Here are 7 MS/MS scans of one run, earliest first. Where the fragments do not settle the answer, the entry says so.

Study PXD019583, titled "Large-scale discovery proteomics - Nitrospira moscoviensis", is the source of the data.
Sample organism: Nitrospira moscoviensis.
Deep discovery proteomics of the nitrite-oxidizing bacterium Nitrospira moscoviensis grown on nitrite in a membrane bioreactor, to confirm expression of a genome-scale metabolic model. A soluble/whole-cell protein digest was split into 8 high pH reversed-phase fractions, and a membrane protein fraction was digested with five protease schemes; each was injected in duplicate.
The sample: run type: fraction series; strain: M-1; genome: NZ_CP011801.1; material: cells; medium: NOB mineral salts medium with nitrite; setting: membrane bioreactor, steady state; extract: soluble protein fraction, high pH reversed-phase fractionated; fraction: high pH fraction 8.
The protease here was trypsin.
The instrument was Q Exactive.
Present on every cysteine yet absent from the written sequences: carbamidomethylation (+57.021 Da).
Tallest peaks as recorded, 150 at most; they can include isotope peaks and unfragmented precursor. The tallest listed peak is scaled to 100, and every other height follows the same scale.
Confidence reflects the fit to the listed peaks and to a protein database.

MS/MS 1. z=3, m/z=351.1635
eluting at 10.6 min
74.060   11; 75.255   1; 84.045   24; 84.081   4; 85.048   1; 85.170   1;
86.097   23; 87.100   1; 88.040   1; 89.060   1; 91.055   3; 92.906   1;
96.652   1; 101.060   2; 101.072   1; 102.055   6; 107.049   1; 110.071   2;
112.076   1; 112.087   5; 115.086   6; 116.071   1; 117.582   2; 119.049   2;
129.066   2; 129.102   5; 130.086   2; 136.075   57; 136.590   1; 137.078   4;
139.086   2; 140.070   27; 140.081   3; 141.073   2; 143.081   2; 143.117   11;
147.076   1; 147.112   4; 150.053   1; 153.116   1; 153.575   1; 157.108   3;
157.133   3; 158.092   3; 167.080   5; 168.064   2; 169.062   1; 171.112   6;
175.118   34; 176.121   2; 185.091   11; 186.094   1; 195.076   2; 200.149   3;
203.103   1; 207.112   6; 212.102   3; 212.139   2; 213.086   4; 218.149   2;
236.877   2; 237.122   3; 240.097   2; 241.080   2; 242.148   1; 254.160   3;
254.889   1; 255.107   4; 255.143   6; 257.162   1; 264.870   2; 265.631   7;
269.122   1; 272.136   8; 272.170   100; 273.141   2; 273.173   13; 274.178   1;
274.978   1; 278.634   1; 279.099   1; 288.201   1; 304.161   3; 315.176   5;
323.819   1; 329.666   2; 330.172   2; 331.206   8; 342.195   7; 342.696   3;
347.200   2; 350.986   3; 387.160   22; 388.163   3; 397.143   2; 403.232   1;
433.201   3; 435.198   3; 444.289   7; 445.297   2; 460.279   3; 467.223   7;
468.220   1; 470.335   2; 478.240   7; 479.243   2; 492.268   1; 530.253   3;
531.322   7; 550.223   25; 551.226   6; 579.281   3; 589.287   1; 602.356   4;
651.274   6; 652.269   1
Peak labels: 175.118 -> y1 +R; 272.170 -> y2 +P; 136.590 -> y2(2+); 329.666 -> y5(2+) +DRD; 157.108 -> y1-H2O; 158.092 -> y1-NH3; 254.160 -> y2-H2O; 255.143 -> y2-NH3; 213.086 -> b2-H2O; 102.055 -> a1; 203.103 -> a2; 387.160 -> internal DRD; 435.198 -> internal YDR; 550.223 -> internal YDRD; 74.060 -> imm. T; 84.045 -> imm. E-H2O; 88.040 -> imm. D; 112.087 -> imm. R-NH3; 136.075 -> imm. Y; 85.048 -> imm. E-H2O isotope; 137.078 -> imm. Y isotope; 176.121 -> y1 isotope; 273.173 -> y2 isotope; 274.178 -> y2 2nd isotope; 388.163 -> internal DRD isotope; 551.226 -> internal YDRD isotope
Assignment: ETYDRDPR, 75%; else another sequence or form, 25%

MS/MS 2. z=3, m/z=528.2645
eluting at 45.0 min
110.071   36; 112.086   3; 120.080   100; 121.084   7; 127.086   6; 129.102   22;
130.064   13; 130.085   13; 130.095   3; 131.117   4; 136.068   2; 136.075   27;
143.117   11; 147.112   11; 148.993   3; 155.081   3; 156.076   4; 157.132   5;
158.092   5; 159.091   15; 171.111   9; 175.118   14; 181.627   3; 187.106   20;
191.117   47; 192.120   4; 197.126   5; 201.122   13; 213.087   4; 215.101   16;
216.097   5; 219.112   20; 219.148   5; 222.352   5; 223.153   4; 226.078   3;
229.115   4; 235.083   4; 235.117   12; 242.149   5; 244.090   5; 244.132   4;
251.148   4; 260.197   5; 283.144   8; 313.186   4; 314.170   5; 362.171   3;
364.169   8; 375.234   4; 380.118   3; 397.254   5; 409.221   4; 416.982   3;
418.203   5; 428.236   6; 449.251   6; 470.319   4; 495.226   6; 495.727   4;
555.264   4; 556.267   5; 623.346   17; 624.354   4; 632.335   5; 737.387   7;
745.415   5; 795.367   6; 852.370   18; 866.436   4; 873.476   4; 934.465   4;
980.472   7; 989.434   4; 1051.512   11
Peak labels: 147.112 -> y1 +K; 260.197 -> y2 +I; 397.254 -> y3 +H; 623.346 -> y5 +PE; 737.387 -> y6 +N; 866.436 -> y7 +E; 980.472 -> y8 +N; 1051.512 -> y9 +A; 219.112 -> b2 +AF; 129.102 -> y1-H2O; 130.085 -> y1-NH3; 191.117 -> a2; 143.117 -> internal VA-CO; 171.111 -> internal VA; 187.106 -> internal VD-CO; 215.101 -> internal VD; 216.097 -> internal NE-CO; 223.153 -> internal HI-CO; 244.090 -> internal NE; 251.148 -> internal HI; 314.170 -> internal VDV; 362.171 -> internal FVD; 110.071 -> imm. H; 120.080 -> imm. F; 121.084 -> imm. F isotope; 192.120 -> a2 isotope; 624.354 -> y5 isotope
Assignment: AFVDVANENPEHIK, 99%
Mods: none; Elemental formula: C70H107N19O23; Protein's organism: Nitrospira moscoviensis; Stretches of unproven order: A1-F2, V3-V5, P10-E11

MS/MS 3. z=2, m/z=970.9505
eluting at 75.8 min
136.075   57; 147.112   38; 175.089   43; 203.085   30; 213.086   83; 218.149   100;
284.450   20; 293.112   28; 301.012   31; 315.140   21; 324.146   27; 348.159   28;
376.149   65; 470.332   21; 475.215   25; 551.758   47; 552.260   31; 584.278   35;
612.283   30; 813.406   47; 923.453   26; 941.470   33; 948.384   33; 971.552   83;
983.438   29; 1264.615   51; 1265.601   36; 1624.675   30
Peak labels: 147.112 -> y1 +K; 218.149 -> y2 +A; 813.406 -> y7; 941.470 -> y8 +Q; 1264.615 -> y10 +HW; 203.085 -> b2 +MA; 1624.675 -> b13; 923.453 -> y8-H2O; 175.089 -> a2; 213.086 -> internal PD; 293.112 -> internal YE; 324.146 -> internal HW; 376.149 -> internal PDY; 475.215 -> internal PDYV; 136.075 -> imm. Y
Assignment: MAPDYVHWQGFYEVAK, 90%
Mods: none; Elemental formula: C92H125N21O24S; Protein's organism: Nitrospira moscoviensis; Stretches of unproven order: M1-A2, P3-V6, H7-W8, G10-E13

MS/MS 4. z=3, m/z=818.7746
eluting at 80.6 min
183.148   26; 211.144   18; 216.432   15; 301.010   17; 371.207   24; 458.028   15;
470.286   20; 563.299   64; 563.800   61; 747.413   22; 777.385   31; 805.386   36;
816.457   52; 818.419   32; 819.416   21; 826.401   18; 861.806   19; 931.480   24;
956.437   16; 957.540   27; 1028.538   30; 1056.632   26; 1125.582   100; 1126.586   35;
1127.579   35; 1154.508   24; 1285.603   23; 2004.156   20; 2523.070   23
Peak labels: 816.457 -> y8; 931.480 -> y9 +D; 1028.538 -> y10 +P; 1125.582 -> y11 +P; 563.299 -> y11(2+); 1285.603 -> y12 +C; 211.144 -> b2 +LP; 747.413 -> b7; 957.540 -> b9 +PI; 1056.632 -> b10 +V; 183.148 -> a2; 563.800 -> y11(2+) isotope; 1126.586 -> y11 isotope
Assignment: LPQHGLTPIVICPPDGALSAELR, 90%
Mods: only the fixed ones; Elemental formula: C109H180N30O32S; Protein's organism: Nitrospira moscoviensis; Stretches of unproven order: L1-P2, Q3-T7, P8-I9, G16-R23

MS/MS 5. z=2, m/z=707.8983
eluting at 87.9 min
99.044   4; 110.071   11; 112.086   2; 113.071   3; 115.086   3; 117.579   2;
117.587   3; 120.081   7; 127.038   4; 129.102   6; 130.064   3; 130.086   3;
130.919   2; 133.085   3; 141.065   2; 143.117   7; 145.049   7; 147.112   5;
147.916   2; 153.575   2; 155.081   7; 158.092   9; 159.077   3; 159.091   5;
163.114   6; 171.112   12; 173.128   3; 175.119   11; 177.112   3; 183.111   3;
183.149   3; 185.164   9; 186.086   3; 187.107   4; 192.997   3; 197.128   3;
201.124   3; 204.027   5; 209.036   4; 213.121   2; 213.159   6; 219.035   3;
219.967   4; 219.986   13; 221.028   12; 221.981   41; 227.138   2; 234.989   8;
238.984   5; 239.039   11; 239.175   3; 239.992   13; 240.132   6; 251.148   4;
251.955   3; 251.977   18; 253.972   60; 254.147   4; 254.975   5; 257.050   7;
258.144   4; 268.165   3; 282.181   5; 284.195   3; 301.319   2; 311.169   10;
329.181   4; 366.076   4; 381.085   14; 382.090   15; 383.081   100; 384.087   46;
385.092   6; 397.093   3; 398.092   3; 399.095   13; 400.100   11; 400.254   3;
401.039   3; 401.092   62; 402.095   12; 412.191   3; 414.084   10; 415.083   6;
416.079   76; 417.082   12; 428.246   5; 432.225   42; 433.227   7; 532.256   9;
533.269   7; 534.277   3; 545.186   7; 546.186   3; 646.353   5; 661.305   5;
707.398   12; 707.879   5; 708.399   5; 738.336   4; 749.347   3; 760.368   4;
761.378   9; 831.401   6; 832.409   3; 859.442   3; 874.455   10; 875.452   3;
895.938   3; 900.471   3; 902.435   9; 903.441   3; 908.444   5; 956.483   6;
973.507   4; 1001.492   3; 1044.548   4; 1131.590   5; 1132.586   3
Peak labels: 147.112 -> y1 +K; 432.225 -> y4 +PGM; 533.269 -> y5 +T; 646.353 -> y6 +L; 761.378 -> y7 +D; 874.455 -> y8 +L; 1044.548 -> y10 +AV; 1131.590 -> y11 +S; 171.112 -> b2 +IG; 284.195 -> b3 +L; 129.102 -> y1-H2O; 130.086 -> y1-NH3; 143.117 -> a2; 433.227 -> y4 isotope; 534.277 -> y5 isotope; 875.452 -> y8 isotope; 1132.586 -> y11 isotope
Assignment: IGLSAVLDLTPGMK, 90%
Mods: none; Elemental formula: C63H111N15O19S; Protein's organism: Nitrospira moscoviensis; Stretches of unproven order: I1-G2, A5-V6, P11-M13

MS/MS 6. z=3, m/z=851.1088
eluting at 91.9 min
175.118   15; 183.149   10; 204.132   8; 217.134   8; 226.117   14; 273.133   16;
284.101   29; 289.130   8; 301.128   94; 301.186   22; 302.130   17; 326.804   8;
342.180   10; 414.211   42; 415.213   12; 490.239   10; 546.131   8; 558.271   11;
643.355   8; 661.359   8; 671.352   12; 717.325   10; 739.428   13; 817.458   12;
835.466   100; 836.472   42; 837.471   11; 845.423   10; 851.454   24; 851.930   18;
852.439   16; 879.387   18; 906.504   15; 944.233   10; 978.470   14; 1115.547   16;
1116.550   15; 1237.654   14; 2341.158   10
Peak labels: 835.466 -> y7; 906.504 -> y8 +A; 1237.654 -> y11 +SML; 301.128 -> b2 +YH; 414.211 -> b3 +L; 817.458 -> y7-H2O; 273.133 -> a2; 342.180 -> internal PPF; 302.130 -> b2 isotope; 415.213 -> b3 isotope; 836.472 -> y7 isotope; 837.471 -> y7 2nd isotope
Assignment: YHLTSDLLDKQSMLAPPFFSIK, 90%
Mods: none; Elemental formula: C119H183N27O33S; Protein's organism: Nitrospira moscoviensis; Stretches of unproven order: Y1-H2, T4-Q11, S12-L14, P16-K22

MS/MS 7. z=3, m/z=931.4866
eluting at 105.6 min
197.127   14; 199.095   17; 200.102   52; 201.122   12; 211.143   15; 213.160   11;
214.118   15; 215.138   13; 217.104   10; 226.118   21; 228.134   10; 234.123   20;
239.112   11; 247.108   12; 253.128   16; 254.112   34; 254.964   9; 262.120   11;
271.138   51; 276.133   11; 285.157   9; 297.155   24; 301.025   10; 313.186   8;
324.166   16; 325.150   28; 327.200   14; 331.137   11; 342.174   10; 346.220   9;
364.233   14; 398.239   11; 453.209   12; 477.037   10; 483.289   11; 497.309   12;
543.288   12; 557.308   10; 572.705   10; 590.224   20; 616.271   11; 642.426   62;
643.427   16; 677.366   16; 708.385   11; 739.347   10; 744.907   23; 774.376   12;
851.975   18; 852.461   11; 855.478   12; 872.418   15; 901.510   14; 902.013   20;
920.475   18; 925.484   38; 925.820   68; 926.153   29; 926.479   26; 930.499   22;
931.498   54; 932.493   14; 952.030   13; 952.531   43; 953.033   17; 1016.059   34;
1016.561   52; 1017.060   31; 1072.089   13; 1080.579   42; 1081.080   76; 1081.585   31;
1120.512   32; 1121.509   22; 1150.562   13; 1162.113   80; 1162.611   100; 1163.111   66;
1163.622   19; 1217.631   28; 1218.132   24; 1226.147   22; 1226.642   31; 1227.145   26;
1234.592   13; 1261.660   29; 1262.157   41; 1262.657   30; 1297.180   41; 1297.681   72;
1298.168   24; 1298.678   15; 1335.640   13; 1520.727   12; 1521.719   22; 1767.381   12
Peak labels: 642.426 -> y6; 744.907 -> y13(2+); 851.975 -> y15(2+) +LT; 901.510 -> y16(2+) +V; 952.030 -> y17(2+) +T; 1016.059 -> y18(2+) +Q; 1080.579 -> y19(2+) +E; 1162.113 -> y20(2+) +Y; 1226.147 -> y21(2+) +Q; 1261.660 -> y22(2+) +A; 1297.180 -> y23(2+) +A; 200.102 -> b2 +QA; 271.138 -> b3 +A; 342.174 -> b4 +A; 1217.631 -> y21-NH3(2+); 253.128 -> b3-H2O; 254.112 -> b3-NH3; 324.166 -> b4-H2O; 325.150 -> b4-NH3; 453.209 -> b5-NH3; 616.271 -> b6-NH3; 925.484 -> precursor-H2O(3+); 197.127 -> internal LT-H2O; 201.122 -> internal TV; 213.160 -> internal VL; 214.118 -> internal AAA; 215.138 -> internal LT; 643.427 -> y6 isotope; 902.013 -> y16(2+) isotope; 925.820 -> precursor-H2O(3+) isotope; 926.153 -> precursor-H2O(3+) 2nd isotope; 1016.561 -> y18(2+) isotope; 1017.060 -> y18(2+) 2nd isotope; 1081.080 -> y19(2+) isotope; 1081.585 -> y19(2+) 2nd isotope; 1162.611 -> y20(2+) isotope; 1163.111 -> y20(2+) 2nd isotope; 1163.622 -> y20(2+) 3rd isotope; 1218.132 -> y21-NH3(2+) isotope; 1226.642 -> y21(2+) isotope; 1227.145 -> y21(2+) 2nd isotope; 1262.157 -> y22(2+) isotope; 1262.657 -> y22(2+) 2nd isotope; 1297.681 -> y23(2+) isotope
Assignment: QAAAQYEQTVLTAFREVEDALIAVR, 90%
Mods: none; Elemental formula: C123H198N34O40; Protein's organism: Nitrospira moscoviensis; Stretches of unproven order: Q1-A2, L11-T12, A13-D19, A20-R25